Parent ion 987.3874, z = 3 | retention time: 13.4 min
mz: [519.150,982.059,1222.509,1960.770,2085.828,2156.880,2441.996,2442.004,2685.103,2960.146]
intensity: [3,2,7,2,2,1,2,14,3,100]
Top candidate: DC(+57.02)DQPSTATNC(+57.02)AIANGGC(+57.02)DHEC(+57.02)QNHK
Chance of being right: 60%
Could also be: none
Measured neutral mass: 2959.140 Da
Peak labels: 2960.146 = precursor, 2685.103 = y(24), 519.150 = b(4), 2441.996 = y(22), 2085.828 = y(18), 2156.880 = y(19)

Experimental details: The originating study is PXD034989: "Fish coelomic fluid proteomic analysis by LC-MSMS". Experimental condition: organism: Oncorhynchus mykiss. The peptides come from proteins digested with trypsin. Source instrument: timsTOF Pro.